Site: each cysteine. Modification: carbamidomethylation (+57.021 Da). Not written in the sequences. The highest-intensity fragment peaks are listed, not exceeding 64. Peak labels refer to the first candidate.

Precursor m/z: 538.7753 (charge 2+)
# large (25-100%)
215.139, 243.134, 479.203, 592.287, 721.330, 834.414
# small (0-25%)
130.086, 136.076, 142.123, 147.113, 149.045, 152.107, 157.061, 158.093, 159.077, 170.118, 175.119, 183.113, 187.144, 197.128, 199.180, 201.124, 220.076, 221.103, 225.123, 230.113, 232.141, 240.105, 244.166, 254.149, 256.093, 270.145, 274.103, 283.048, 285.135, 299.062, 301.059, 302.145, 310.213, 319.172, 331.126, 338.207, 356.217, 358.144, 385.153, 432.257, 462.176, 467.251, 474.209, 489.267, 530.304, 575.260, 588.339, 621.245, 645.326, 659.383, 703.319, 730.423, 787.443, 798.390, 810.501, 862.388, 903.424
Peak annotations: {"175.119": "y1", "232.141": "y2", "319.172": "y3", "479.203": "y4", "240.105": "y4 2+", "592.287": "y5", "721.330": "y6", "834.414": "y7", "243.134": "b2", "356.217": "b3", "158.093": "y1-NH3", "302.145": "y3-NH3", "462.176": "y4-NH3", "575.260": "y5-NH3", "703.319": "y6-H2O", "225.123": "b2-H2O", "338.207": "b3-H2O", "467.251": "b4-H2O", "215.139": "a2"}
Matches: {"ELIELCSGR": "99%"}
PTMs: only the fixed ones; Share of listed intensity explained: 78%; Cleavages seen: 7 of 8; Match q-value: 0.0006; Source protein: Myomesin-3 (Myom3, A2ABU4); Taxon: Mus musculus; Observed mass: 1075.536 Da

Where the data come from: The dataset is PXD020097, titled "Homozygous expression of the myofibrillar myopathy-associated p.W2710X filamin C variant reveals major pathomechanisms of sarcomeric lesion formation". The specimen is from Mus musculus. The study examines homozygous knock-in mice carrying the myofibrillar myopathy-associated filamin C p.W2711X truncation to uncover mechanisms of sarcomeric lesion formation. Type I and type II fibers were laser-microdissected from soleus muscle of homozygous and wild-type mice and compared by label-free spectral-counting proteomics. Recorded for this sample: material: soleus muscle fiber sarcoplasm, laser-microdissected; extract: tryptic digest. The protease here was trypsin. Mass spectrometer used: Q Exactive.